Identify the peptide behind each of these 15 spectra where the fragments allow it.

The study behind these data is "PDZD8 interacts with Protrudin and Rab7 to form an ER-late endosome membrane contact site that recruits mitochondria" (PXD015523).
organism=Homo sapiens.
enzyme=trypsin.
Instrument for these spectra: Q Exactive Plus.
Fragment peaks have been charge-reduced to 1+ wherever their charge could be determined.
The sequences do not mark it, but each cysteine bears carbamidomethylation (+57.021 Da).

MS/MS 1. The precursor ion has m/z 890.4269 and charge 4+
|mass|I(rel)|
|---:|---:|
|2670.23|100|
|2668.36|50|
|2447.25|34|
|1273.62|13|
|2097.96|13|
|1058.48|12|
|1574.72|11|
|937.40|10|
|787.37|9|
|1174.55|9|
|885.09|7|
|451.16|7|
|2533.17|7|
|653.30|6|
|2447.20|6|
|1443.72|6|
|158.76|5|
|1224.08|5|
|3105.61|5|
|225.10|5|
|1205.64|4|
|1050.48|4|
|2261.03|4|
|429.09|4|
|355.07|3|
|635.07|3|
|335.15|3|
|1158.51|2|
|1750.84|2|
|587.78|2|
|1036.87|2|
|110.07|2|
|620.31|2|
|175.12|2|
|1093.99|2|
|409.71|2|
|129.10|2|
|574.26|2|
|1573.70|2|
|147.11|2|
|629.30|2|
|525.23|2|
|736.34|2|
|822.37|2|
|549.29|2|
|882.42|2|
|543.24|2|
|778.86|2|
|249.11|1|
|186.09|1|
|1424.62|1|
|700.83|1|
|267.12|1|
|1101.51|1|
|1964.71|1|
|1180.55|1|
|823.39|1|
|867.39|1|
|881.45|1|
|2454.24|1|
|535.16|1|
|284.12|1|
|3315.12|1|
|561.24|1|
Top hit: LASPSGSTSSGLEVVAPEGTSAPGGGPGTLDDSATICR - 90%
Modified residues: only the fixed ones
Intensity explained: 25%
Peaks accounted for: 175.12 is y1; 284.12 is internal PEG; 335.15 is y2; 543.24 is internal PEGTSA; 549.29 is y4; 620.31 is y5; 653.30 is y12 2+; 778.86 is y16-NH3 2+; 787.37 is y16 2+; 822.37 is y7; 937.40 is y8; 1050.48 is y9; 1058.48 is y22 2+; 1093.99 is y23 2+; 1174.55 is b13; 1273.62 is b14; 1443.72 is b16; 1573.70 is y16; 2097.96 is y22-H2O

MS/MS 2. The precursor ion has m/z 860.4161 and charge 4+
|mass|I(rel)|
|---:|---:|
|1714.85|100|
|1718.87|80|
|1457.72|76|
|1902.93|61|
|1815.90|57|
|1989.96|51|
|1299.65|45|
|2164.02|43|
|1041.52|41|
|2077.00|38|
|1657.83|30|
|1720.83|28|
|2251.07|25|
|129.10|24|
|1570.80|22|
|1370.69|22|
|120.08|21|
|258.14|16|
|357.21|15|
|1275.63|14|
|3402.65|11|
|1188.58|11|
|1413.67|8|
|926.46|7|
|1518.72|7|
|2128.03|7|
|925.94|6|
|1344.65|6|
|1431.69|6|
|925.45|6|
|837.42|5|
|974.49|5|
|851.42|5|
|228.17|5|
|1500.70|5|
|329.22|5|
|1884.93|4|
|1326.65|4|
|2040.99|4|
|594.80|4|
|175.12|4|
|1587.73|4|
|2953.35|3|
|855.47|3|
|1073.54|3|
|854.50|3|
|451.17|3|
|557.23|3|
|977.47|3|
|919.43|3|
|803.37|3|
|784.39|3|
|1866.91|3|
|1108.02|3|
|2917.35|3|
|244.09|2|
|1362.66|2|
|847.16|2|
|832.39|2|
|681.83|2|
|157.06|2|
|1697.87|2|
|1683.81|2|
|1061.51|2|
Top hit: SGLVKPGSEADFSSSSSTGSISAPEVHMSTAGSKR - 99%
Modified residues: none
Intensity explained: 75%
Peaks accounted for: 120.08 is imm(F); 175.12 is y1; 228.17 is internal VK; 258.14 is b3; 329.22 is a4; 357.21 is b4; 594.80 is b12 2+; 681.83 is b14 2+; 803.37 is b17-H2O 2+; 837.42 is y8; 974.49 is y9; 1041.52 is b11; 1061.51 is b23-H2O 2+; 1188.58 is b12; 1275.63 is b13; 1299.65 is y12; 1344.65 is b14-H2O; 1362.66 is b14; 1370.69 is y13; 1431.69 is b15-H2O; 1457.72 is y14; 1518.72 is b16-H2O; 1570.80 is y15; 1657.83 is y16; 1714.85 is y17; 1815.90 is y18; 1884.93 is y19-H2O; 1902.93 is y19; 1989.96 is y20; 2077.00 is y21; 2164.02 is y22; 2251.07 is y23

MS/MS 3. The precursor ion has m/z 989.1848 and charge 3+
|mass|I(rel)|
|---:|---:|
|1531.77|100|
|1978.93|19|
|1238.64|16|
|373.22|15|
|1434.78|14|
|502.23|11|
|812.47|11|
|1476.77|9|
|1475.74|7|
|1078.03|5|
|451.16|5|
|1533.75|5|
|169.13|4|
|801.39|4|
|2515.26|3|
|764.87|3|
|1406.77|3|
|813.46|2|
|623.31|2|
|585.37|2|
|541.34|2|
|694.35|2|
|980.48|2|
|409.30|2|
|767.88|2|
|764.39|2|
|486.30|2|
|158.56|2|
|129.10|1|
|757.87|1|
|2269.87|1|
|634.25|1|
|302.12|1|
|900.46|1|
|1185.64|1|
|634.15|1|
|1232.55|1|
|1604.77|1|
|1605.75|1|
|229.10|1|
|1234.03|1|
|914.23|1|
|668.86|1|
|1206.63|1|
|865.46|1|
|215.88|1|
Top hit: KLISPAMAPGSAGGPVPGGNSSSSSSVVIPTR - 60%; else none of these - 40%
Peaks accounted for: 169.13 is b3-H2O 2+; 373.22 is y3; 486.30 is y4; 585.37 is y5; 757.87 is y16-NH3 2+; 812.47 is b8; 1206.63 is y12; 1238.64 is b14; 1406.77 is a16; 1434.78 is b16; 1531.77 is y16

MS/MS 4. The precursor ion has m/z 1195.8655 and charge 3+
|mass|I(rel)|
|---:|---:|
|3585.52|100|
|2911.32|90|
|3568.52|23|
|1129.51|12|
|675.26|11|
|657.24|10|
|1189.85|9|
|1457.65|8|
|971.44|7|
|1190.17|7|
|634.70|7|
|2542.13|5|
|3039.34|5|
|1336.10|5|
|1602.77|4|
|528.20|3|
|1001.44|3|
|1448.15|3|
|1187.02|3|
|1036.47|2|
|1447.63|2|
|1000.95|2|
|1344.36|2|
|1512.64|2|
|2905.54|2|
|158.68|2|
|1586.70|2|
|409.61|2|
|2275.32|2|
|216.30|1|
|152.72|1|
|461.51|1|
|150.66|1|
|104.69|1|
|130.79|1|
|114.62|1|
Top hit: SGGGTGEEPGSQGLNGEAGPEDSTRETPSQENGPTAK - 60%; else none of these - 40%
Peaks accounted for: 528.20 is b7-H2O; 657.24 is b8-H2O; 675.26 is b8; 1000.95 is y19 2+; 1036.47 is y20 2+; 1129.51 is y22 2+; 1189.85 is prec-H2O 3+; 1447.63 is y29-NH3 2+; 1602.77 is y15; 2542.13 is y25; 2911.32 is y29

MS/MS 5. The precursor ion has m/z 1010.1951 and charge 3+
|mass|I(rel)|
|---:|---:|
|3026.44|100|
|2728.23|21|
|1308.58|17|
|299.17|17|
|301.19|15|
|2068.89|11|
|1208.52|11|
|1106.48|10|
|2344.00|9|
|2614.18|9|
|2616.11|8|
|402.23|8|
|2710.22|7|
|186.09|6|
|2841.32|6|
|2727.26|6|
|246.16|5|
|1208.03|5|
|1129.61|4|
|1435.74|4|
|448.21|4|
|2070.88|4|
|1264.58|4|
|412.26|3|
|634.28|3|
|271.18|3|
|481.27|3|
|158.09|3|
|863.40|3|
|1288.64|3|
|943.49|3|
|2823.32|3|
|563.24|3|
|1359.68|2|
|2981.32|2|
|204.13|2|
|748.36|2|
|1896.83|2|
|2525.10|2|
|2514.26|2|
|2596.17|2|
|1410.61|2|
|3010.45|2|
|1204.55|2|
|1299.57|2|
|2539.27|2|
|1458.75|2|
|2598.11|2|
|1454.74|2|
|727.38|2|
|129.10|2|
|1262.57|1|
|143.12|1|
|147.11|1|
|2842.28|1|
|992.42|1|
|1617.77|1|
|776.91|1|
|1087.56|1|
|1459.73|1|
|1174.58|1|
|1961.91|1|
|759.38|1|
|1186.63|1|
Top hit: TSLLGDSKDVLGPSTVVANSDESQLLTPGK - 90%
Modified residues: none
Intensity explained: 14%
Peaks accounted for: 129.10 is y1-H2O; 147.11 is y1; 204.13 is y2; 301.19 is y3; 402.23 is y4; 727.38 is b15-H2O 2+; 776.91 is b16-H2O 2+; 1087.56 is y10; 1129.61 is b11; 1174.58 is y11; 1186.63 is b12; 1288.64 is y12; 1359.68 is y13; 1454.74 is b15-NH3; 1458.75 is y14; 2514.26 is b25; 2539.27 is y25-H2O

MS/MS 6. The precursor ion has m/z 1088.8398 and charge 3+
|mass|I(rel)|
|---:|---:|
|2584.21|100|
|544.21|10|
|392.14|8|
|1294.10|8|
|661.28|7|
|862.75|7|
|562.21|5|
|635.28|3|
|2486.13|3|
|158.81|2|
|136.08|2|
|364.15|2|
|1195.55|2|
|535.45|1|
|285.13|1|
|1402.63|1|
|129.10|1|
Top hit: HAGCPCVTASM(ox)DDIYFEHTISVGQVVNIK - 60%; else none of these - 40%
Peaks accounted for: 129.10 is y1-H2O; 136.08 is imm(Y)

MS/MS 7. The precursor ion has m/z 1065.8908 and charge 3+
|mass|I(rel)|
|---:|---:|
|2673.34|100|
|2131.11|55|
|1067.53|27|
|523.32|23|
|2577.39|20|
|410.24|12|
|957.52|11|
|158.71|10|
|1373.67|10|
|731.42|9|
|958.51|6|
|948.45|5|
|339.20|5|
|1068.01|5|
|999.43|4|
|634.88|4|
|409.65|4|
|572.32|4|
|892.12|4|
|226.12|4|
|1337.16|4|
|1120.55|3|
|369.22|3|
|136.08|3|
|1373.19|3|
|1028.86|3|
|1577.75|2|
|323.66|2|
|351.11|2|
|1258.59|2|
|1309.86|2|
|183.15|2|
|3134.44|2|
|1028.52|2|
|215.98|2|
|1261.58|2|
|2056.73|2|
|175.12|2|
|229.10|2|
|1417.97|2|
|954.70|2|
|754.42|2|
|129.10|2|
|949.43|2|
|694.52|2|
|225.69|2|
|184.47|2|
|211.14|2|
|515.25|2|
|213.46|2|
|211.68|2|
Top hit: IPQLAPPASDSTVTKLDFDLEPEPPPAPPR - 55%; else none of these - 45%
Peaks accounted for: 175.12 is y1; 183.15 is a2; 211.14 is b2; 226.12 is internal PQ; 339.20 is b3; 369.22 is y3; 410.24 is internal PQLA; 523.32 is b5; 731.42 is y7; 957.52 is y9; 1337.16 is y25 2+; 2673.34 is y25

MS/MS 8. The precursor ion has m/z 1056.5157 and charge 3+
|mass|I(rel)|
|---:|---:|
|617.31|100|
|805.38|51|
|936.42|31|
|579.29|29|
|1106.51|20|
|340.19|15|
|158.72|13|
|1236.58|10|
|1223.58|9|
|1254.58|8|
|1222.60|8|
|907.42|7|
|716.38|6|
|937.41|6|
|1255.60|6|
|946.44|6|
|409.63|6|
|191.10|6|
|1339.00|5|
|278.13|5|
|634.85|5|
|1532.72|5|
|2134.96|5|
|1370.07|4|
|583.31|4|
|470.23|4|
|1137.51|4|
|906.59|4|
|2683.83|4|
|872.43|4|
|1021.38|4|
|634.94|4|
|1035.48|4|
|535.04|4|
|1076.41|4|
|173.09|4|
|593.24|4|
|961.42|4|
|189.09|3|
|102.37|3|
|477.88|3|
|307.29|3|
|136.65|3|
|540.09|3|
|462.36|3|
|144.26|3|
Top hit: TAELSVVSTSVISEQSEQSVAVMPEPSM(ox)TK - 60%; else none of these - 40%
Peaks accounted for: 173.09 is b2; 579.29 is y5; 583.31 is b6-H2O; 805.38 is y7; 936.42 is y8; 1035.48 is y9; 1106.51 is y10; 1532.72 is y14-NH3

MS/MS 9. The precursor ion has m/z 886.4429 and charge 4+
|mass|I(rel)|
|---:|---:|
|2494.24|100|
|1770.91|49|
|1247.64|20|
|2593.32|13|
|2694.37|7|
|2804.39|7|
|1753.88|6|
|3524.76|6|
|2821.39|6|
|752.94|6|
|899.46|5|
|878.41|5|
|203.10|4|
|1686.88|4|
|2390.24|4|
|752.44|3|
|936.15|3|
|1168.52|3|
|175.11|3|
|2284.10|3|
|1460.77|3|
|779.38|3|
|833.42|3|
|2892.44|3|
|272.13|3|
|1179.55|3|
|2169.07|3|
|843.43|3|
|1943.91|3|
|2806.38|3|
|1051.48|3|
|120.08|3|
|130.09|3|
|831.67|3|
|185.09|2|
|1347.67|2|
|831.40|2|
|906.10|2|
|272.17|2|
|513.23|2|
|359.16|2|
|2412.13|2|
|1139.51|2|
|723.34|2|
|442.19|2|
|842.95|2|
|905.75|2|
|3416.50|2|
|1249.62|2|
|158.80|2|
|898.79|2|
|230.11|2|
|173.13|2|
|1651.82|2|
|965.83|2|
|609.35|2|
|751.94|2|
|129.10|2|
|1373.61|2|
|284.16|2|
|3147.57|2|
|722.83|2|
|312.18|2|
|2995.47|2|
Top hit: TTSSTATAQTVPIDSFHNLSFTEQIQQHSLPR - 90%
Modified residues: none
Intensity explained: 54%
Peaks accounted for: 120.08 is imm(F); 175.11 is a2; 185.09 is b2-H2O; 203.10 is b2; 230.11 is internal QT; 272.13 is b3-H2O; 272.17 is y2; 359.16 is b4-H2O; 609.35 is y5; 831.40 is b9-H2O; 898.79 is y23 3+; 899.46 is y15 2+; 1247.64 is y21 2+; 1347.67 is y23 2+; 2169.07 is y18; 2284.10 is y19; 2494.24 is y21; 2593.32 is y22; 2694.37 is y23; 2804.39 is y24-H2O; 2806.38 is b26

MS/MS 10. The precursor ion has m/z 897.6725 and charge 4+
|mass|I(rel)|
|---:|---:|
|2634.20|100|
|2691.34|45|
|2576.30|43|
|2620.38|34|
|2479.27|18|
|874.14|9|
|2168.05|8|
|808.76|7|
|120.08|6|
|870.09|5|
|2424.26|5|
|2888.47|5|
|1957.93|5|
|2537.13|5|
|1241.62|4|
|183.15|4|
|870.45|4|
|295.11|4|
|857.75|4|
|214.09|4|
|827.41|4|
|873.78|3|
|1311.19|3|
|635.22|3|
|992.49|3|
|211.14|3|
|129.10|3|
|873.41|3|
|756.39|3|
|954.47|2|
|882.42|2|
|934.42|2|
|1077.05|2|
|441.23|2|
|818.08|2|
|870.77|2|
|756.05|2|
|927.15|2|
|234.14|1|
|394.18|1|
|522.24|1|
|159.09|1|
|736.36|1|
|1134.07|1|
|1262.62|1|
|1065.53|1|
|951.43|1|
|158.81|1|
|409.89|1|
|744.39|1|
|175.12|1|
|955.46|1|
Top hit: FM(ox)VQTIFAPPNTSDM(ox)EAVWKEAKPDELMDSK - 85%; else none of these - 15%
Modified residues: oxidation on M2 and oxidation on M15
Intensity explained: 35%
Peaks accounted for: 120.08 is imm(F); 129.10 is y1-H2O; 159.09 is imm(W); 234.14 is y2; 295.11 is b2; 394.18 is b3; 522.24 is b4; 736.36 is b6; 934.42 is y8; 951.43 is y25 3+; 954.47 is b8; 1262.62 is b11; 2537.13 is y22; 2634.20 is y23

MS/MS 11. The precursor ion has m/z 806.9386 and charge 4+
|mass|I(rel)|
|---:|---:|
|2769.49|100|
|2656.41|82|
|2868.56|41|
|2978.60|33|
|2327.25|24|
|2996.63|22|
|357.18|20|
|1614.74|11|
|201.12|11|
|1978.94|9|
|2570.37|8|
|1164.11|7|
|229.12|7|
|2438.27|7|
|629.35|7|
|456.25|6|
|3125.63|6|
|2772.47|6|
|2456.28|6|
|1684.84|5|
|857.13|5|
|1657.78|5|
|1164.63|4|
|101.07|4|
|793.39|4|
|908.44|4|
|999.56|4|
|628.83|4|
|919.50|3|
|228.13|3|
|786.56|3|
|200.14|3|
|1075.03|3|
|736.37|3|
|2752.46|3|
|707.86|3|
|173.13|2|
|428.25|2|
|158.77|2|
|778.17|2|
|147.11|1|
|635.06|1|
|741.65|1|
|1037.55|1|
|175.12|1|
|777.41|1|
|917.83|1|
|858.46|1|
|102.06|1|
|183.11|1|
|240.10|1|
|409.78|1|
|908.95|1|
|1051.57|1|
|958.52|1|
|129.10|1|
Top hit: VEQVLSLEPQHELKFRGPFTDVVTTNLK - 90%
Modified residues: none
Intensity explained: 80%
Peaks accounted for: 101.07 is imm(Q); 102.06 is imm(E); 129.10 is y1-H2O; 147.11 is y1; 200.14 is internal QV-CO; 201.12 is a2; 228.13 is internal QV; 229.12 is b2; 357.18 is b3; 428.25 is a4; 456.25 is b4; 857.13 is y22 3+; 958.52 is b16-H2O 2+; 999.56 is y26 3+; 1051.57 is y18 2+; 1164.11 is y20 2+; 2327.25 is y20; 2438.27 is y21-H2O; 2456.28 is y21; 2656.41 is y23; 2752.46 is y24-NH3; 2769.49 is y24; 2868.56 is y25; 2978.60 is y26-H2O; 2996.63 is y26; 3125.63 is y27

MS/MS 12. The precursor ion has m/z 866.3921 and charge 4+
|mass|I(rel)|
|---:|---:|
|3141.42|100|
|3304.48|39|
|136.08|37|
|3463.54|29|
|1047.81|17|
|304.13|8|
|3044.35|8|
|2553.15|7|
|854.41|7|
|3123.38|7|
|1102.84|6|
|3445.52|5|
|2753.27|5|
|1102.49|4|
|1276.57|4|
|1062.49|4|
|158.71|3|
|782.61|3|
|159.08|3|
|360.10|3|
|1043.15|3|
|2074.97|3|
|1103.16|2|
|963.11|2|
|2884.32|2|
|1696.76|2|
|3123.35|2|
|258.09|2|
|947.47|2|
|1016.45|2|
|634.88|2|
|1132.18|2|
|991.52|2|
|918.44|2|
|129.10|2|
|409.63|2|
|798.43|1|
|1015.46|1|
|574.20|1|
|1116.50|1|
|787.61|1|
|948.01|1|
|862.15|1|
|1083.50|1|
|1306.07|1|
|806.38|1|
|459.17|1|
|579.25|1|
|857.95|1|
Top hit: ASYPCMSLHGGIDQYDRDSIINDFKNGTCK - 90%
Modified residues: only the fixed ones
Intensity explained: 72%
Peaks accounted for: 129.10 is y1-H2O; 136.08 is imm(Y); 159.08 is b2; 258.09 is internal PC; 304.13 is b3-H2O; 579.25 is y5; 854.41 is y7; 862.15 is prec-NH3 4+; 918.44 is y24 3+; 1015.46 is y26 3+; 1047.81 is y27 3+; 1083.50 is y9; 2553.15 is y22; 2753.27 is y24; 2884.32 is b25; 3044.35 is y26; 3123.38 is y27-H2O; 3141.42 is y27; 3304.48 is y28

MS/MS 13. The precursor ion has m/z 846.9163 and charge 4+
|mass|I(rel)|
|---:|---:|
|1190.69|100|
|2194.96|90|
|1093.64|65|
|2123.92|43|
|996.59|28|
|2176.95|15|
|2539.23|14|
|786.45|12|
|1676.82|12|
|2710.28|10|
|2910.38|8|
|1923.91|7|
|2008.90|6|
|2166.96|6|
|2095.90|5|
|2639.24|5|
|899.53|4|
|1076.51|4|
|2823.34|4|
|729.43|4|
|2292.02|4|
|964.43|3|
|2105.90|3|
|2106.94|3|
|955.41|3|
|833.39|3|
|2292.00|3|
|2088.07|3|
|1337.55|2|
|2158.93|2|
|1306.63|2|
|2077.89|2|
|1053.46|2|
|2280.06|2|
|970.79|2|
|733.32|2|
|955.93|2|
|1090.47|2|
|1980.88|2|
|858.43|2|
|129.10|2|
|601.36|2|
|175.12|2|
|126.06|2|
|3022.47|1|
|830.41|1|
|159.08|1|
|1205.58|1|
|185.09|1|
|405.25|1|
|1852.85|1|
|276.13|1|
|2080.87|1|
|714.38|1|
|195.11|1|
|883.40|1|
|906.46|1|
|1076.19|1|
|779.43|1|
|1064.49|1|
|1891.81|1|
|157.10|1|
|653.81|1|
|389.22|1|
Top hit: SPSSPIHEEDEEKLSEDVDAPPPLGGAELALR - 99%
Modified residues: none
Intensity explained: 78%
Peaks accounted for: 157.10 is a2; 175.12 is y1; 185.09 is b2; 195.11 is internal PP; 405.25 is internal PPPL; 601.36 is y5; 729.43 is y7; 733.32 is b13 2+; 786.45 is y8; 833.39 is b15 2+; 899.53 is y9; 955.41 is b17 2+; 964.43 is b9; 996.59 is y10; 1053.46 is b19-H2O 2+; 1093.64 is y11; 1190.69 is y12; 1337.55 is b12; 1891.81 is b17-H2O; 2008.90 is b18; 2105.90 is b19-H2O; 2123.92 is b19; 2166.96 is a20; 2176.95 is b20-H2O; 2194.96 is b20; 2292.02 is b21

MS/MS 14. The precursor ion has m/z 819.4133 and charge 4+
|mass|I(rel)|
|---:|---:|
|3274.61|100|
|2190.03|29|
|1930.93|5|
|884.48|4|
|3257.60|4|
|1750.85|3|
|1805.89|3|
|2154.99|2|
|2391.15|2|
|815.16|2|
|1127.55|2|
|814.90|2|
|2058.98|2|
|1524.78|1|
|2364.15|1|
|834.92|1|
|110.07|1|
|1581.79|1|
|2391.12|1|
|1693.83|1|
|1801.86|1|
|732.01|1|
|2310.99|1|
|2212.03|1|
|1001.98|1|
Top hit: RGEIEELQQCLLHSGPPPPDHPDAAEILR - 60%; else none of these - 40%
Peaks accounted for: 110.07 is imm(H); 834.92 is y16 2+; 884.48 is y8; 1127.55 is b20 2+; 1524.78 is y14; 1581.79 is y15; 1693.83 is b14; 1750.85 is b15; 1805.89 is y17; 2391.15 is b21; 3274.61 is prec

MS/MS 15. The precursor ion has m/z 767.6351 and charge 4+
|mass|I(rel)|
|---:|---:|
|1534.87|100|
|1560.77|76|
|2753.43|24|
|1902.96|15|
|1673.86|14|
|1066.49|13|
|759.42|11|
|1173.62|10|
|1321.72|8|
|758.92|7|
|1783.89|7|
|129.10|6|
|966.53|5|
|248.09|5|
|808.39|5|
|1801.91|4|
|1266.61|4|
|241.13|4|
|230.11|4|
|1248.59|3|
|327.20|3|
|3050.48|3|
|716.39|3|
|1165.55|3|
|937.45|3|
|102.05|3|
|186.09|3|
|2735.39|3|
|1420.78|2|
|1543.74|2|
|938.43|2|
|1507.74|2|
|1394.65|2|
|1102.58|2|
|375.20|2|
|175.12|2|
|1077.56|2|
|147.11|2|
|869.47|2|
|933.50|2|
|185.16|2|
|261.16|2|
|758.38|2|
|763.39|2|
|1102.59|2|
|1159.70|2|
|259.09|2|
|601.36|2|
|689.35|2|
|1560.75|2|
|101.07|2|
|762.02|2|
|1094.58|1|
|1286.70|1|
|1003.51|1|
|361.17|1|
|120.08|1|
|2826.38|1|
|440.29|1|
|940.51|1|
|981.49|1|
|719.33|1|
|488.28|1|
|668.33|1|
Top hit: KYQMTGVEEVTQIPQEEHAANGPELLR - 90%
Modified residues: none
Intensity explained: 43%
Peaks accounted for: 101.07 is imm(Q); 102.05 is imm(E); 175.12 is y1; 186.09 is internal AN; 230.11 is internal TQ; 259.09 is internal EE; 668.33 is y12 2+; 763.39 is prec-NH3 4+; 808.39 is b7; 869.47 is y8; 937.45 is b8; 940.51 is y9; 1066.49 is b9; 1077.56 is y10; 1165.55 is b10; 1248.59 is b11-H2O; 1266.61 is b11; 1394.65 is b12; 1507.74 is b13; 1543.74 is y14-NH3; 1560.77 is y14; 1673.86 is y15; 1783.89 is y16-H2O; 1801.91 is y16; 1902.96 is y17